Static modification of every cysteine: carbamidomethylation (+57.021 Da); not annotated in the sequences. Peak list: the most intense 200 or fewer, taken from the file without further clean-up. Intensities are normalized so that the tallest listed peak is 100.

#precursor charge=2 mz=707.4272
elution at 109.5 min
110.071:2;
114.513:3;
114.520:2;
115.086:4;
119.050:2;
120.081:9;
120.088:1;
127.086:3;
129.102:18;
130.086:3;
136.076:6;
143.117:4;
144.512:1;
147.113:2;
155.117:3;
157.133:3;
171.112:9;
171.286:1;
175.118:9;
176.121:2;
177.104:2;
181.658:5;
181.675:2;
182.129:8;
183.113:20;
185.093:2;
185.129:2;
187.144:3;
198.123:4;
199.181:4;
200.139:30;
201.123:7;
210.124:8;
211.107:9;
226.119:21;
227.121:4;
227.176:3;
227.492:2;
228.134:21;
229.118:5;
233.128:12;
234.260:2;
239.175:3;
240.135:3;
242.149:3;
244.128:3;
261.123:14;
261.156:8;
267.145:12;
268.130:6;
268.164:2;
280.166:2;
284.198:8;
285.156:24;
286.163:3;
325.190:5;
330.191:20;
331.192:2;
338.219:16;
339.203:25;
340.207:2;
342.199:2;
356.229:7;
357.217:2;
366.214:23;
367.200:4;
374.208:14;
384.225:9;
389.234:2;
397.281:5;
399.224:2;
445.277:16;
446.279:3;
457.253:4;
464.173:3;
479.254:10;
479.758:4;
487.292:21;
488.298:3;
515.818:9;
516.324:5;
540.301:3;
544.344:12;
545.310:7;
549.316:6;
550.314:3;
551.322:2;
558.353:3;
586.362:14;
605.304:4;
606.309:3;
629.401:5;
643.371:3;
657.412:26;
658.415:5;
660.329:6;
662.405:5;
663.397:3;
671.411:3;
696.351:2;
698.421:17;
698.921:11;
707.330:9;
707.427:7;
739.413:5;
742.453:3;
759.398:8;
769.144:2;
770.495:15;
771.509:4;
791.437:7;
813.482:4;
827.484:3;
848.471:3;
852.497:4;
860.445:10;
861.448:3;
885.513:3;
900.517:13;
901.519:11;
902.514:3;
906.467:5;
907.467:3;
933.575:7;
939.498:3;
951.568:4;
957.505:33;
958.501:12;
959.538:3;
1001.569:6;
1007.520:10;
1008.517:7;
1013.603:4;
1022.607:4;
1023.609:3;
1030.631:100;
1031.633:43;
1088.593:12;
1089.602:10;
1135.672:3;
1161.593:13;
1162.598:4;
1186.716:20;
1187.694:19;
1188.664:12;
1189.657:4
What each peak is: 129.102 -> y1-H2O; 130.086 -> y1-NH3; 136.076 -> Imm-Y; 147.113 -> y1; 200.139 -> a2; 210.124 -> b2-H2O; 211.107 -> b2-NH3; 228.134 -> b2; 244.128 -> y2-NH3; 261.156 -> y2; 267.145 -> b3-H2O; 268.130 -> b3-NH3; 284.198 -> LVA internal; 285.156 -> b3; 356.229 -> y3-H2O; 357.217 -> y3-NH3; 366.214 -> b4-H2O; 367.200 -> b4-NH3; 374.208 -> PYI internal; 384.225 -> b4; 397.281 -> ILVA internal; 445.277 -> y4; 446.279 -> y4 iso1; 487.292 -> PYIL internal; 488.298 -> PYIL internal iso1; 515.818 -> y9++; 516.324 -> y9++ iso1; 544.344 -> y5; 586.362 -> PYILV internal; 698.421 -> parent-H2O++; 698.921 -> parent-H2O++ iso1; 707.427 -> parent++; 739.413 -> b7-H2O; 852.497 -> b8-H2O; 933.575 -> y8; 951.568 -> b9-H2O; 1013.603 -> y9-NH3; 1022.607 -> b10-H2O; 1023.609 -> b10-H2O iso1; 1030.631 -> y9; 1031.633 -> y9 iso1; 1186.716 -> y11
Match: QVGVPYILVALNK - very strong
Monoisotopic mass: 1412.8391 Da
Precursor error: +0.5 ppm
Explained intensity: 46%
Bonds covered: 8 of 12
Source protein: Elongation factor Tu (tuf, P9WNN1)
Species: Mycobacterium tuberculosis
Measured neutral mass: 1412.840 Da
Stretches of unproven order: Q1-V2, Y6-L8, A10-L11

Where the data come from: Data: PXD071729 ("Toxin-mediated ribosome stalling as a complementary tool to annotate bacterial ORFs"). Source organism: Mycobacterium tuberculosis H37Rv. The peptides result from digestion with trypsin. Instrument for these spectra: Orbitrap Eclipse.